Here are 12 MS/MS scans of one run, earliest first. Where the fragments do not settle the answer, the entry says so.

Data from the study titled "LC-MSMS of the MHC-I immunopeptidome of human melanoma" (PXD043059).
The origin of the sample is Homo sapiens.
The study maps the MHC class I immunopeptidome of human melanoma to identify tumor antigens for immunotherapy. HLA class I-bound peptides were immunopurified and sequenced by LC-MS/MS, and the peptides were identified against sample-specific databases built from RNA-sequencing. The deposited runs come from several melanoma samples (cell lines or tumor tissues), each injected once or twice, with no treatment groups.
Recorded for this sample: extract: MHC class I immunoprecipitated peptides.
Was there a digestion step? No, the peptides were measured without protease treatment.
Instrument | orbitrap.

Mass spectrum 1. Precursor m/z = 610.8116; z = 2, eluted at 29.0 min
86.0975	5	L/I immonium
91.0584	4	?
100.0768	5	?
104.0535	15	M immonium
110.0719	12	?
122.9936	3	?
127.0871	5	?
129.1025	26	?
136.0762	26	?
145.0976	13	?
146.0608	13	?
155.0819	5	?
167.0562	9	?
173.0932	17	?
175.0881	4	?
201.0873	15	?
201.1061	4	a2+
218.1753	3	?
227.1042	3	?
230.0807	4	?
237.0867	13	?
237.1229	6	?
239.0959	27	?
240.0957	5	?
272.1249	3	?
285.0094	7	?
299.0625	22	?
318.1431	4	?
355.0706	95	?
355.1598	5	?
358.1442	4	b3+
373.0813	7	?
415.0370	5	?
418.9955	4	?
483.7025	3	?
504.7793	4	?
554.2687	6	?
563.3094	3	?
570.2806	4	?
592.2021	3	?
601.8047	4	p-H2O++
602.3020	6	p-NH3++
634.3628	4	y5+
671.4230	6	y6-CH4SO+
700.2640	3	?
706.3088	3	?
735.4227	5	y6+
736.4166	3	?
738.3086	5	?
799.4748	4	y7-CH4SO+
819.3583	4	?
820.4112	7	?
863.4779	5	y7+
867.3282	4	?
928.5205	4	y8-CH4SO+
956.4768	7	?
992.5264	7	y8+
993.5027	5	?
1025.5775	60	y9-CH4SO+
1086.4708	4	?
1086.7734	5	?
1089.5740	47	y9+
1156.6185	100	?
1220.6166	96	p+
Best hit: MPEQTAKRM(ox)L
Probability: 0.90
PTMs: oxidation on M9 | Precursor mass error: +2.7 ppm | Share of listed intensity explained: 34% | Backbone bonds with an ion: 5 of 9 | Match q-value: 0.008 | Neutral mass: 1219.609 Da

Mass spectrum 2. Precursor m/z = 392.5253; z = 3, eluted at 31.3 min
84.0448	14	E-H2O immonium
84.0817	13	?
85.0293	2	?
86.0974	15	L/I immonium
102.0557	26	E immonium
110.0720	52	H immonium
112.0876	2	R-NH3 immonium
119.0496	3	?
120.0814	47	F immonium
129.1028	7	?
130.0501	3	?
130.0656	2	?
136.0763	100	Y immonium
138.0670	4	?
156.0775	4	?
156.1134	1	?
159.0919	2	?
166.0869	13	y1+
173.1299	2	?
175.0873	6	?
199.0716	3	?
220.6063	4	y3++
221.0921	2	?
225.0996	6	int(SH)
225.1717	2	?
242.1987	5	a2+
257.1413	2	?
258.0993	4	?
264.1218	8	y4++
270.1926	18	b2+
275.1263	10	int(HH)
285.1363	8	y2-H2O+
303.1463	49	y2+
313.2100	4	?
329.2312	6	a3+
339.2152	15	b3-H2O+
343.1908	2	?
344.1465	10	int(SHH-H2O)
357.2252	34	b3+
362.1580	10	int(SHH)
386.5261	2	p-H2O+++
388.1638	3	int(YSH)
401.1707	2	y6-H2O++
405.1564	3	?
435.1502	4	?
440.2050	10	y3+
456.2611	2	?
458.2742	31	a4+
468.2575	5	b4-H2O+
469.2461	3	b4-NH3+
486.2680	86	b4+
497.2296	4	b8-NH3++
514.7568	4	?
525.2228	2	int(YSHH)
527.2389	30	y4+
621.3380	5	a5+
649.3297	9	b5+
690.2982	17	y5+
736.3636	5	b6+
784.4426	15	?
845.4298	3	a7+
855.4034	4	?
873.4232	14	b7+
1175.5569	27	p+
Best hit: RLSEYSHHF
Probability: 0.99
PTMs: none | Precursor mass error: +1.8 ppm | Share of listed intensity explained: 88% | Backbone bonds with an ion: 7 of 8 | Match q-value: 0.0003 | Neutral mass: 1174.554 Da

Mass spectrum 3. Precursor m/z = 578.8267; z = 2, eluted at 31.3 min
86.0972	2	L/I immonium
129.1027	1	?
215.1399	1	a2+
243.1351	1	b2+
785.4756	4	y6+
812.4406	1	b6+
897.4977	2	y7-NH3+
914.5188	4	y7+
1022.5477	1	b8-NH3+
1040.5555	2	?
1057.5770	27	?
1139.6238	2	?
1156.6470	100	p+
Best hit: LEEQRRVQV
Probability: 0.90
PTMs: none | Precursor mass error: +2.4 ppm | Share of listed intensity explained: 78% | Backbone bonds with an ion: 3 of 8 | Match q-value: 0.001 | Neutral mass: 1155.639 Da

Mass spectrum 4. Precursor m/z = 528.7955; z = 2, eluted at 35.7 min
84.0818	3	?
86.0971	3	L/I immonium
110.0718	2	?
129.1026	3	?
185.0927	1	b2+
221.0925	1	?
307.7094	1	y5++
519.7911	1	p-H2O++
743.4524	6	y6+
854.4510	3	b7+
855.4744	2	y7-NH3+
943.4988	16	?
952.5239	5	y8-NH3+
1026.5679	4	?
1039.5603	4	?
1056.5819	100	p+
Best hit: SPEERVRAL
Probability: 0.90
PTMs: none | Precursor mass error: +3.9 ppm | Share of listed intensity explained: 78% | Backbone bonds with an ion: 4 of 8 | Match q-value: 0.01 | Neutral mass: 1055.576 Da

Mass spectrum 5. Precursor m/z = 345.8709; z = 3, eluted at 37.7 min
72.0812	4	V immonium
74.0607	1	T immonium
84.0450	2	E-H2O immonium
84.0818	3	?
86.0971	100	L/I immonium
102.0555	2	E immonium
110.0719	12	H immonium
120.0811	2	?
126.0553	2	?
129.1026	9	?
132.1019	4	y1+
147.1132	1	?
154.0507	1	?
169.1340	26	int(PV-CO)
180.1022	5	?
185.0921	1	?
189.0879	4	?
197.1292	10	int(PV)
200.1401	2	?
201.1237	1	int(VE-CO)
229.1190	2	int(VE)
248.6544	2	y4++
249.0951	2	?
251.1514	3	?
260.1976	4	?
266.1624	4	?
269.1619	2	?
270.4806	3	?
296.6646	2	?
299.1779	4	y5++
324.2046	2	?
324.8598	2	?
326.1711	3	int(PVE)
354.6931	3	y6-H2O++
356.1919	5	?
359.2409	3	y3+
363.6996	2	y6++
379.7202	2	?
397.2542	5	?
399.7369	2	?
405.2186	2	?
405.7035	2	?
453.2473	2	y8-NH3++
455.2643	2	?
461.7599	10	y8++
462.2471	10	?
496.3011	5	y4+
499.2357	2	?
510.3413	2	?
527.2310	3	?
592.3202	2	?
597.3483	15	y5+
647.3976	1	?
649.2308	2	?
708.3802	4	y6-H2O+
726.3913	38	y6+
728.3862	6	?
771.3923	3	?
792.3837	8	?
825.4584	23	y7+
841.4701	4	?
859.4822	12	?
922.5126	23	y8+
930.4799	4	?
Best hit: IPVETHRAL
Probability: 0.99
PTMs: none | Precursor mass error: +3.5 ppm | Share of listed intensity explained: 69% | Backbone bonds with an ion: 7 of 8 | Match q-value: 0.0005 | Neutral mass: 1034.591 Da

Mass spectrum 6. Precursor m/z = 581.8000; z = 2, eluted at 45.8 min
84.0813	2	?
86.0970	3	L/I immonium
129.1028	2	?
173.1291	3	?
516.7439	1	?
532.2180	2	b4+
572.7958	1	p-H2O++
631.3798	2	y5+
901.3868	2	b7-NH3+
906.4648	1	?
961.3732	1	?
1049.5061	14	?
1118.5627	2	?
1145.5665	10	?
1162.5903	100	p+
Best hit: REMDRETLI
Probability: 0.60
Neutral mass: 1161.585 Da

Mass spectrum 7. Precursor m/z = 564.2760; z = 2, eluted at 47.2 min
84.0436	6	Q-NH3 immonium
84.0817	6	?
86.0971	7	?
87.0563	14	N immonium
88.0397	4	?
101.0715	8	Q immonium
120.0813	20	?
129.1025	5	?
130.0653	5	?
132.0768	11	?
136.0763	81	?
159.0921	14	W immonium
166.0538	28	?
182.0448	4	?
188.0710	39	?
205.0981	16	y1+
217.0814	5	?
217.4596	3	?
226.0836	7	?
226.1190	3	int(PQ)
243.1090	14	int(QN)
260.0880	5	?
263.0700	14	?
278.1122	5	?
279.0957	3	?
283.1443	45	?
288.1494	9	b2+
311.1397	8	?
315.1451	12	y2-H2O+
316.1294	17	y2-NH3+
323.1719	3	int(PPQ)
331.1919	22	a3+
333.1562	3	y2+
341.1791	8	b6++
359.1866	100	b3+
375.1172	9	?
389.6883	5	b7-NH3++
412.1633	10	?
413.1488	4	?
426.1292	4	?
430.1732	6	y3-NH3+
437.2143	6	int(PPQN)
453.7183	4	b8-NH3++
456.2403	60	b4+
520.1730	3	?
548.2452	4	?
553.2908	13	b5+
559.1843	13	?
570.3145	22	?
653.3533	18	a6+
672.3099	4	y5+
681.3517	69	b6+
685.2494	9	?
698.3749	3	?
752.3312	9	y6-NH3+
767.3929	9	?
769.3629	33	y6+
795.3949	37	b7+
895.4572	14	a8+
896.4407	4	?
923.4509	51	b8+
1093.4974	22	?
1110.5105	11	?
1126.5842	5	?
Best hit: RMAPPQNQW
Probability: 0.99
PTMs: none | Precursor mass error: +2.9 ppm | Share of listed intensity explained: 57% | Backbone bonds with an ion: 7 of 8 | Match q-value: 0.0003 | Neutral mass: 1126.537 Da

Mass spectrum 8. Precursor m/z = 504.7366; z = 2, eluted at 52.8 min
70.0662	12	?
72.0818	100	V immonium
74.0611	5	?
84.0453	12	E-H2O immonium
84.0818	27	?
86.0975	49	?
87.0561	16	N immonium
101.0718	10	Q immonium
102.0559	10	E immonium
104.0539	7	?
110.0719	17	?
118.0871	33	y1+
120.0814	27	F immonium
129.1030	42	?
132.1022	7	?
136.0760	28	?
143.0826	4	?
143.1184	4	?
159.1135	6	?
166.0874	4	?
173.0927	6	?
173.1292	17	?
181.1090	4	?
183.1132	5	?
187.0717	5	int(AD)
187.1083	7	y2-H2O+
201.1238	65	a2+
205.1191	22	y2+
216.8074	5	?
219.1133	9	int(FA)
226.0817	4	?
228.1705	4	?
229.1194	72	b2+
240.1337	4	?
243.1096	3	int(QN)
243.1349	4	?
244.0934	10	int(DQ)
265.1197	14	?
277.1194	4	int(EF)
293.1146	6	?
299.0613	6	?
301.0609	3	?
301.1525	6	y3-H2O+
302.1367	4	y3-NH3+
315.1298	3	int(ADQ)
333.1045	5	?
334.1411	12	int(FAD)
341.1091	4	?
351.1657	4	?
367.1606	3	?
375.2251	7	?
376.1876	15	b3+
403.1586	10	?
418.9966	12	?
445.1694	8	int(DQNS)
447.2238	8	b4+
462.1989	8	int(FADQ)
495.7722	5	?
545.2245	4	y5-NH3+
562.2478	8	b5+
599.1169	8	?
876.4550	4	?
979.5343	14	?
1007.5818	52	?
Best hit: VEFADQNSV
Probability: 0.99
PTMs: none | Precursor mass error: +2.6 ppm | Share of listed intensity explained: 53% | Backbone bonds with an ion: 6 of 8 | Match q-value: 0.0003 | Neutral mass: 1007.459 Da

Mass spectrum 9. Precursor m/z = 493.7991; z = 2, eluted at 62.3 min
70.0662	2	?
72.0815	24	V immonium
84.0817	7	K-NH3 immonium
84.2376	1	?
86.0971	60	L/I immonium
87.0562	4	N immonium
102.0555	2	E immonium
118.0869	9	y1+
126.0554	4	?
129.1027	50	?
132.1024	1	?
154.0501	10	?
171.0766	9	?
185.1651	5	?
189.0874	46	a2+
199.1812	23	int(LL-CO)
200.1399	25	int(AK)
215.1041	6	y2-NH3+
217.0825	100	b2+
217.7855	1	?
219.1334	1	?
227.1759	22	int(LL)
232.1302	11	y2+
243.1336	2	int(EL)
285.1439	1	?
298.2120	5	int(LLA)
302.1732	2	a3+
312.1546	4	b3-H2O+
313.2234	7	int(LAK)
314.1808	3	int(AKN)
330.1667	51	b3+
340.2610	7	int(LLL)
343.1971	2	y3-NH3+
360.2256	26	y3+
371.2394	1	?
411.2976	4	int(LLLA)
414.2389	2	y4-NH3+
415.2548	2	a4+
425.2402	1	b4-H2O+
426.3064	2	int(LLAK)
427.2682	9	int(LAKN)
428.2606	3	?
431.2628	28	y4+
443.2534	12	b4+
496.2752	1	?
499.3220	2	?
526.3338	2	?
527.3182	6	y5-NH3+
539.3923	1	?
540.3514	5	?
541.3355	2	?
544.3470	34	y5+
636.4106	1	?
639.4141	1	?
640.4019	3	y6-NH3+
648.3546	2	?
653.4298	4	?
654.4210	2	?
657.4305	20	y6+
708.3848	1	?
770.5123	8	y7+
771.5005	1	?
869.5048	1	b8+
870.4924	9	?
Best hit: SELLLAKNV
Probability: 0.99
PTMs: none | Precursor mass error: +2.9 ppm | Share of listed intensity explained: 82% | Backbone bonds with an ion: 7 of 8 | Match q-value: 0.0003 | Neutral mass: 985.584 Da

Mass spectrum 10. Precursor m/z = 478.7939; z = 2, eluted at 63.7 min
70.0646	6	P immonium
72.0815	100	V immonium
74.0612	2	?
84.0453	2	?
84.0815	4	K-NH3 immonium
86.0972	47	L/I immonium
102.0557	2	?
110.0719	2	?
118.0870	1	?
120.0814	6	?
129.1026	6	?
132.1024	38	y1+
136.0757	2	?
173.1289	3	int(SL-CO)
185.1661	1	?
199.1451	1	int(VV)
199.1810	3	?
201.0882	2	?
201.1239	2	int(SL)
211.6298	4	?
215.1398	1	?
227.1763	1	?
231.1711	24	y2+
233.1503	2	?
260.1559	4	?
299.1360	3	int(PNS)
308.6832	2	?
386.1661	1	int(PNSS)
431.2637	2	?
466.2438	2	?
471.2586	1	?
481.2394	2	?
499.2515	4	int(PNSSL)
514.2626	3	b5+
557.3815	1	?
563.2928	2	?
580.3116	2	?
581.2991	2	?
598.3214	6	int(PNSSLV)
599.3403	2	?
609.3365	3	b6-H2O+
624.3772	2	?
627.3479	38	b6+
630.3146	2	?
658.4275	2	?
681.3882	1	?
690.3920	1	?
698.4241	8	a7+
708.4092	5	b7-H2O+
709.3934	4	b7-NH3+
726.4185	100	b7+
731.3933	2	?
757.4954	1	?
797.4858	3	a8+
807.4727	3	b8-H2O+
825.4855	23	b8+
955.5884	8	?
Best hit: KPNSSLVVL
Probability: 0.99
PTMs: none | Precursor mass error: +3.1 ppm | Share of listed intensity explained: 85% | Backbone bonds with an ion: 4 of 8 | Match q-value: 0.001 | Neutral mass: 955.573 Da

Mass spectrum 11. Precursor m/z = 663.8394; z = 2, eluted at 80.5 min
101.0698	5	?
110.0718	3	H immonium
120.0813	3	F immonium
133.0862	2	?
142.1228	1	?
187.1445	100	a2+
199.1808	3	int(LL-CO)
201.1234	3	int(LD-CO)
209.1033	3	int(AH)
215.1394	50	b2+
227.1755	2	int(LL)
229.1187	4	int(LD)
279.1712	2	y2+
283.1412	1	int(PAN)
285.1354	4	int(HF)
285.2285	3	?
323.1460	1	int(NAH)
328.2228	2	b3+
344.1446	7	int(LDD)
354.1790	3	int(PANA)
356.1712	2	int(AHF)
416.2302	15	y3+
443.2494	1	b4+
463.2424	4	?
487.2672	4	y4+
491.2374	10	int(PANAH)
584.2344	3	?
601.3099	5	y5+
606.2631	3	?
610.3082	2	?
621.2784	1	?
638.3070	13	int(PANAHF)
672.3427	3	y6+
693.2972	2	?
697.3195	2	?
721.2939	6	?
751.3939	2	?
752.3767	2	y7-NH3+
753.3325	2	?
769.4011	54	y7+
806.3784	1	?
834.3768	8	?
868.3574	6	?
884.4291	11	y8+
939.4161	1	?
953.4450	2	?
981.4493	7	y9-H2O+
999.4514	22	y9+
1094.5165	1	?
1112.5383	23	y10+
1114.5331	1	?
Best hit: TLLDDPANAHFI
Probability: 0.99
PTMs: none | Precursor mass error: +2.0 ppm | Share of listed intensity explained: 86% | Backbone bonds with an ion: 9 of 11 | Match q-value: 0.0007 | Neutral mass: 1325.664 Da

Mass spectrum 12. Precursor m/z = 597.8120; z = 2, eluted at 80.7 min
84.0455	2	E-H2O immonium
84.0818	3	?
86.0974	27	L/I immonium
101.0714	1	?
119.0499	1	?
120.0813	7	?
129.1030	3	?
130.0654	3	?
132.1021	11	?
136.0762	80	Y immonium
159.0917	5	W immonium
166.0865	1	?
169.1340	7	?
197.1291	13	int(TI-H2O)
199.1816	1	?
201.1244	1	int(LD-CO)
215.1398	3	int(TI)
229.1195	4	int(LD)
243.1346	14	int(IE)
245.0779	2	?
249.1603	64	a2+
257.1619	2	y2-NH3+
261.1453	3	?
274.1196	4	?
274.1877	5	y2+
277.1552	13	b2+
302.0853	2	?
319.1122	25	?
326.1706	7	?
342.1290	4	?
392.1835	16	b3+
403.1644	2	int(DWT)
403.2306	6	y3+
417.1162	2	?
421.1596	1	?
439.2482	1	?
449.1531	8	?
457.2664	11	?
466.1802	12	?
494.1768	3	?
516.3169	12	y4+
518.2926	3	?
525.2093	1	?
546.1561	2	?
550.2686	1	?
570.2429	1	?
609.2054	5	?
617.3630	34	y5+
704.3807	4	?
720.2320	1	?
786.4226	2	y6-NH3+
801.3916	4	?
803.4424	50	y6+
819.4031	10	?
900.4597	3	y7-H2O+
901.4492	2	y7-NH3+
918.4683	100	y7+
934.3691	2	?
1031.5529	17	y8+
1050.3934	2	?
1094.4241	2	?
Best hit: YLDWTIERV
Probability: 0.99
PTMs: none | Precursor mass error: +1.1 ppm | Share of listed intensity explained: 74% | Backbone bonds with an ion: 7 of 8 | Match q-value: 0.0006 | Neutral mass: 1193.609 Da